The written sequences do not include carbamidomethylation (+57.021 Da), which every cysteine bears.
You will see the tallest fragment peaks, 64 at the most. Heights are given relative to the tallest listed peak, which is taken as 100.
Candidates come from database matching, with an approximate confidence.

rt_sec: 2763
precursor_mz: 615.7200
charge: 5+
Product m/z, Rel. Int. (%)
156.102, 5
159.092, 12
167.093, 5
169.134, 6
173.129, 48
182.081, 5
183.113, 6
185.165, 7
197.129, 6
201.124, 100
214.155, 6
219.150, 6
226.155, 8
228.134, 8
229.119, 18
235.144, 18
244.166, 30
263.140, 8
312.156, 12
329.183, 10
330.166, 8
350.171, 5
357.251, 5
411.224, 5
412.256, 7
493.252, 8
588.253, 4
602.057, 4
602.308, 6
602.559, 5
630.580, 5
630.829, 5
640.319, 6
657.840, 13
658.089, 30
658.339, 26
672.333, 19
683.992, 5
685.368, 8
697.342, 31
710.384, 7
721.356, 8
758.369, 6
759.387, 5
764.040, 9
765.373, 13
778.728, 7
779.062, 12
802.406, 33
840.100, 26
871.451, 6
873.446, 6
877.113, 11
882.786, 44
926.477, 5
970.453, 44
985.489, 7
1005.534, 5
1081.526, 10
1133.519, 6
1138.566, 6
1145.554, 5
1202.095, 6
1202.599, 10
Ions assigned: 244.166 [y2+ +PK], 357.251 [y3+ +L], 710.384 [y6+ +SHE], 873.446 [y7+ +Y], 778.728 [y20+++], 802.406 [y21+++ +A], 840.100 [y22+++ +I], 882.786 [y23+++ +Q], 229.119 [b2+ +DI], 330.166 [b3+ +T], 226.155 [y2-H2O+], 926.477 [y8-H2O+], 312.156 [b3-H2O+], 411.224 [b4-H2O+], 201.124 [a2+], 329.183 [internal-TVQ], 412.256 [internal-VQIA], 779.062 [y20+++ 13C]
Ranking: {"DITVQIAYARIEGDRVVCAAYSHELPK": "90%"}
Modifications: only the fixed ones; Molecular formula: C135H216N38O42S; Mass error: -0.6 ppm; Intensity explained: 42%; Bond coverage: 10 of 26; Precursor neutral mass: 3073.564 Da

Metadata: This one is from Drosophila melanogaster. Digested with trypsin. The spectra come from Orbitrap Eclipse, and fragmentation was by HCD.